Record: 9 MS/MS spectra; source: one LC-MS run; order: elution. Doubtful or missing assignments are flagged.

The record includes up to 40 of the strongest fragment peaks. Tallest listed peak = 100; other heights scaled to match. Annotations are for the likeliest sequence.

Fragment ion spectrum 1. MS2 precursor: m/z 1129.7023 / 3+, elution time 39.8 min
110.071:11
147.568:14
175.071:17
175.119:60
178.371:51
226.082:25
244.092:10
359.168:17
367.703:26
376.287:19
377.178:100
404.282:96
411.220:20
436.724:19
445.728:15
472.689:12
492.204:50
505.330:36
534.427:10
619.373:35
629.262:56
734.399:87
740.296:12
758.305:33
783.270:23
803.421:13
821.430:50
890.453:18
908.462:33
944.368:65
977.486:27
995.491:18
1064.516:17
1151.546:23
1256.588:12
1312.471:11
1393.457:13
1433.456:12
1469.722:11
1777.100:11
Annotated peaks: {"175.119": "y1 +R", "377.178": "y3 +SD", "492.204": "y4 +D", "629.262": "y5 +H", "758.305": "y6 +E", "944.368": "y8 +GE", "472.689": "y8^2+", "404.282": "b1 +[TMTpro]-V", "505.330": "b2 +T", "619.373": "b3 +N", "734.399": "b4 +D", "821.430": "b5 +S", "908.462": "b6 +S", "995.491": "b7 +S", "1256.588": "b10 +SSS", "359.168": "y3-H2O", "740.296": "y6-H2O", "803.421": "b5-H2O", "890.453": "b6-H2O", "977.486": "b7-H2O", "1064.516": "b8-H2O", "1151.546": "b9-H2O", "376.287": "a1", "175.071": "internal SS", "110.071": "Imm-H"}
Best hit: [TMTpro]-VTNDSSSSSSSS[Phospho]S[Phospho]S[Phospho]DSDS[Phospho]DGEEHDSDR, probability 15% / [TMTpro]-VTNDSSSSSSSS[Phospho]S[Phospho]S[Phospho]DS[Phospho]DSDGEEHDSDR, probability 10% / [TMTpro]-VTNDSSSSSSS[Phospho]S[Phospho]SS[Phospho]DSDS[Phospho]DGEEHDSDR, probability 10% / [TMTpro]-VTNDSSSSSSS[Phospho]S[Phospho]SS[Phospho]DS[Phospho]DSDGEEHDSDR, probability 10% / something else, probability 55%
Neutral mass: 3386.085 Da

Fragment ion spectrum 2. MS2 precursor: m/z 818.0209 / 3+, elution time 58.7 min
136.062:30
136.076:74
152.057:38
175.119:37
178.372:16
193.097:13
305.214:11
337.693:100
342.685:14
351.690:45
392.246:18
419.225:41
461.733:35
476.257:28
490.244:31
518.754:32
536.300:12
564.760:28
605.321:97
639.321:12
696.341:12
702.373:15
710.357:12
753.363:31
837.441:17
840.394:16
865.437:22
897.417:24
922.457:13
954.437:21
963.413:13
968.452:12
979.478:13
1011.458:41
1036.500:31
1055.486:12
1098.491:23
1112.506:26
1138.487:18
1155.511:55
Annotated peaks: {"175.119": "y1 +R", "392.246": "b1 +[TMTpro]-S", "536.300": "b3 +SG", "963.413": "b6 +S[Phospho]PY", "605.321": "b4-H3PO4", "702.373": "b5-H3PO4", "865.437": "b6-H3PO4", "922.457": "b7-H3PO4", "979.478": "b8-H3PO4", "1036.500": "b9-H3PO4", "136.076": "Imm-Y", "305.214": "cleaved tag"}
Best hit: [TMTpro]-SSGS[Phospho]PYGGGYGSGGGSGGYGSRR picked at isotope +1, probability 80% / something else, probability 20%
Neutral mass: 2451.041 Da (M+1 peak)

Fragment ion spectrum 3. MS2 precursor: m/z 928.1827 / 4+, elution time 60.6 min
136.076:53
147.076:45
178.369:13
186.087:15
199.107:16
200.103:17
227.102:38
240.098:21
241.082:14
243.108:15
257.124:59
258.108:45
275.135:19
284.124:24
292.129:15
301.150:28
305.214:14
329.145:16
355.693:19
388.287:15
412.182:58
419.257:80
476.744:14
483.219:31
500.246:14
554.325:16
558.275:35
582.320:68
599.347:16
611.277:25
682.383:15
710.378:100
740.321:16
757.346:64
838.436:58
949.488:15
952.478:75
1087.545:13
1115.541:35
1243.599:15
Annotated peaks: {"147.076": "y1 +Q", "275.135": "y2 +Q", "757.346": "y7", "419.257": "b1 +[TMTpro]-N", "582.320": "b2 +Y", "710.378": "b3 +Q", "838.436": "b4 +Q", "952.478": "b5 +N", "1115.541": "b6 +Y", "1243.599": "b7 +Q", "257.124": "y2-H2O", "258.108": "y2-NH3", "329.145": "y3-NH3", "740.321": "y7-NH3", "554.325": "a2", "682.383": "a3", "1087.545": "a6", "186.087": "internal GQ", "199.107": "internal PE-CO", "200.103": "internal QA", "227.102": "internal PE", "243.108": "internal QN", "284.124": "internal PEG", "292.129": "internal YQ", "412.182": "internal PEGQ", "483.219": "internal PEGQA", "611.277": "internal PEGQAQ", "136.076": "Imm-Y", "305.214": "cleaved tag"}
Best hit: [TMTpro]-NYQQNYQNSESGEK[TMTpro]NEGSESAPEGQAQQ, probability 90%
Mass error: -0.1 ppm; Neutral mass: 3708.702 Da; Stretches of unproven order: N8-A21, P22-A26

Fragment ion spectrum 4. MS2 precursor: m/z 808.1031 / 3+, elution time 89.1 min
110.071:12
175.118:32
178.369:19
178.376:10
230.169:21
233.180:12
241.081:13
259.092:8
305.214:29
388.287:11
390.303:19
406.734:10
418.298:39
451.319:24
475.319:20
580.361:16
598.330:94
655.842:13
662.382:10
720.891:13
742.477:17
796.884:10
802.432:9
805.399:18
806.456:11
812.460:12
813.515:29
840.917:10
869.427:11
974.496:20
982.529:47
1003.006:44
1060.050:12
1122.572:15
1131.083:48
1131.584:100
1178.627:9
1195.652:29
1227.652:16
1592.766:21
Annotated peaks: {"175.118": "y1 +R", "812.460": "y8", "406.734": "y8^2+", "982.529": "y10 +P[Oxidation]G", "1195.652": "y12 +GR", "598.330": "y12^2+", "655.842": "y13^2+ +D", "805.399": "y16^2+ +P[Oxidation]GE", "840.917": "y17^2+ +A", "869.427": "y18^2+ +G", "974.496": "y20^2+ +PL", "1003.006": "y21^2+ +G", "418.298": "b1 +[TMTpro]-L", "475.319": "b2 +G", "742.477": "b5 +PLG", "813.515": "b6 +A", "1227.652": "b10", "720.891": "b12^2+ +GR", "1178.627": "y12-NH3", "1592.766": "y16-NH3", "796.884": "y16-NH3^2+", "390.303": "a1", "802.432": "p-NH3^3+", "305.214": "cleaved tag"}
Best hit: [TMTpro]-LGPLGAP[Oxidation]GEDGRP[Oxidation]GPP[Oxidation]GSIGIR, probability 35% / something else, probability 65%
Neutral mass: 2421.287 Da

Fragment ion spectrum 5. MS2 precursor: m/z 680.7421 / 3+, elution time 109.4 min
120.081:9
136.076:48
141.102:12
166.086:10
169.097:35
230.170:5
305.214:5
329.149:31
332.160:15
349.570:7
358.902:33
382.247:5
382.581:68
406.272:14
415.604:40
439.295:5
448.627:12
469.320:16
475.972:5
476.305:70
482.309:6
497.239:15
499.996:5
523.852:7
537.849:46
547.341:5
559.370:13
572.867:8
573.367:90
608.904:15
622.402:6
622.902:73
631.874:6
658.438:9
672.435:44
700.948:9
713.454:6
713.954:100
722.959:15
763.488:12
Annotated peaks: {"166.086": "y1 +F", "329.149": "y2 +Y", "497.239": "y4 +PA", "469.320": "b3^2+ +[TMTpro]-K[TMTpro]VT", "537.849": "b4^2+ +H", "573.367": "b5^2+ +A", "622.902": "b6^2+ +V", "672.435": "b7^2+ +V", "722.959": "b8^2+ +T", "713.954": "b8-H2O^2+", "763.488": "b9-H2O^2+", "141.102": "internal PA-CO", "169.097": "internal PA", "332.160": "internal PAY", "120.081": "Imm-F", "136.076": "Imm-Y", "305.214": "cleaved tag"}
Best hit: [TMTpro]-K[TMTpro]VTHAVVTVPAYF, probability 99%
Mass error: -1.0 ppm; Neutral mass: 2039.204 Da; Stretches of unproven order: K1-T3, P10-A11

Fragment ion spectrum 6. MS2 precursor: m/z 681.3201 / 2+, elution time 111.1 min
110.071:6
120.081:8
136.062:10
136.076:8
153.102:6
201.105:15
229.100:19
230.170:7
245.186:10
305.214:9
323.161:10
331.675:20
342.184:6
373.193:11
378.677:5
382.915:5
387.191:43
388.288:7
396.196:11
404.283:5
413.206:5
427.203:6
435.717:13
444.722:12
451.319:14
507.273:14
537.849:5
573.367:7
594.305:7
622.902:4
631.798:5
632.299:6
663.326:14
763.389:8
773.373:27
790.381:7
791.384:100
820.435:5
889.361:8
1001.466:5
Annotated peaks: {"245.186": "y2 +LL", "507.273": "b2 +[TMTpro]-SD", "594.305": "b3 +S", "889.361": "b5 +S[Phospho]Q", "663.326": "b4-H3PO4", "791.384": "b5-H3PO4", "342.184": "internal PML", "305.214": "cleaved tag"}
Best hit: [TMTpro]-SDSS[Phospho]QPMLL, probability 98%
Mass error: -1.0 ppm; Neutral mass: 1360.626 Da; Stretches of unproven order: S1-D2, S4-Q5, P6-M7

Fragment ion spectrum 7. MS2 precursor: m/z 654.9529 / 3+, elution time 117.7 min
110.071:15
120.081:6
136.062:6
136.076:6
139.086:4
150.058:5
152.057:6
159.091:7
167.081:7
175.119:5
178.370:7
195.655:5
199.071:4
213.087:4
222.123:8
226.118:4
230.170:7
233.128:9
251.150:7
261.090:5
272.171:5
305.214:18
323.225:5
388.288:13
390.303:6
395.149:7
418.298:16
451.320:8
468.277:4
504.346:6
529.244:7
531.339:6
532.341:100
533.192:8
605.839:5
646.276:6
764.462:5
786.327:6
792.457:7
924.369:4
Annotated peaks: {"150.058": "y1 +M", "529.244": "y4 +HIE", "786.327": "y6 +PC[Carbamidomethyl]", "418.298": "b1 +[TMTpro]-I", "532.341": "b2 +N", "792.457": "b4 +PY", "261.090": "y2-H2O", "390.303": "a1", "504.346": "a2", "764.462": "a4", "251.150": "internal HI", "395.149": "internal PC[Carbamidomethyl]H", "110.071": "Imm-H", "136.076": "Imm-Y", "305.214": "cleaved tag"}
Best hit: [TMTpro]-INPYMSS[Phospho]PC[Carbamidomethyl]HIEM, probability 80% / [TMTpro]-INPYMS[Phospho]SPC[Carbamidomethyl]HIEM, probability 20%
Neutral mass: 1961.837 Da

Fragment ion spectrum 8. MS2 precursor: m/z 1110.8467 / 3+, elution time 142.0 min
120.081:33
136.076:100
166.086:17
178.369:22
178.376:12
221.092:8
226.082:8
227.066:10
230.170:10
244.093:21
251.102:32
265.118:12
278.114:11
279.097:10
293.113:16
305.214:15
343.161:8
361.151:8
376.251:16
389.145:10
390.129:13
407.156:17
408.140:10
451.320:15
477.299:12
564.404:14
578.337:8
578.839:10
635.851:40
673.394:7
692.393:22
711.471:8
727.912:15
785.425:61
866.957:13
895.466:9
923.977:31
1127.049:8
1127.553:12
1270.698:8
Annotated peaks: {"166.086": "y1 +F", "376.251": "b1 +[TMTpro]-A", "477.299": "b2 +T", "578.337": "b5^2+ +MK[TMTpro]D", "1270.698": "b6 +D", "635.851": "b6^2+", "692.393": "b7^2+ +L", "727.912": "b8^2+ +A", "785.425": "b9^2+ +D", "866.957": "b10^2+ +Y", "895.466": "b11^2+ +G", "923.977": "b12^2+ +G", "1127.049": "b16^2+", "221.092": "internal YG", "244.093": "internal QD", "251.102": "internal DY-CO", "265.118": "internal YE-CO", "278.114": "internal YGG", "279.097": "internal DY", "293.113": "internal YE", "343.161": "internal VQD", "390.129": "internal DYE-H2O", "407.156": "internal QDY", "408.140": "internal DYE", "120.081": "Imm-F", "136.076": "Imm-Y", "305.214": "cleaved tag", "578.839": "b5^2+ 13C", "1127.553": "b16^2+ 13C"}
Best hit: [TMTpro]-ATMK[TMTpro]DDLADYGGYEGGYVQDYEDF, probability 99%
Mass error: -0.7 ppm; Neutral mass: 3329.518 Da; Stretches of unproven order: M3-D5, Y13-G16, Y17-D23

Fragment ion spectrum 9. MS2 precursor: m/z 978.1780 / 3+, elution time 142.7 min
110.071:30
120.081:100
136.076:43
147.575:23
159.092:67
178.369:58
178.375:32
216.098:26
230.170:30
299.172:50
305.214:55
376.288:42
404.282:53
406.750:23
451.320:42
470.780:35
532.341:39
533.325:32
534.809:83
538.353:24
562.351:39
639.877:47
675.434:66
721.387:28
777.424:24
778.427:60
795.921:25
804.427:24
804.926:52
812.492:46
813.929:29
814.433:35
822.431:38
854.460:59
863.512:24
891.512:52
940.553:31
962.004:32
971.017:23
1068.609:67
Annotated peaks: {"404.282": "b1 +[TMTpro]-V", "562.351": "b3 +TG", "675.434": "b4 +L", "812.492": "b5 +H", "406.750": "b5^2+", "940.553": "b6 +Q", "470.780": "b6^2+", "1068.609": "b7 +Q", "534.809": "b7^2+", "639.877": "b9^2+ +PL", "813.929": "b12^2+ +C[Carbamidomethyl]TS", "971.017": "b15^2+ +VNT", "299.172": "y3-H2O", "804.926": "b12-H2O^2+", "854.460": "b13-H2O^2+", "962.004": "b15-H2O^2+", "376.288": "a1", "216.098": "internal NT", "110.071": "Imm-H", "136.076": "Imm-Y", "305.214": "cleaved tag", "814.433": "b12^2+ 13C"}
Best hit: [TMTpro]-VTGLHQQPLC[Carbamidomethyl]TSVNTIYDNAVQGL, probability 90%
Mass error: +1.3 ppm; Neutral mass: 2931.512 Da; Stretches of unproven order: T2-G3, P8-L9, C10-S12, V13-T15, I16-L24

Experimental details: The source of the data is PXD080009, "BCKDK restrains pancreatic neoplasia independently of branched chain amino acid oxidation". Taxon: Mus musculus. The sample: material: pancreas tissue; extract: phosphopeptide enrichment (Fe-NTA). The digestion used trypsin. Instrument: Orbitrap Fusion Lumos, HCD.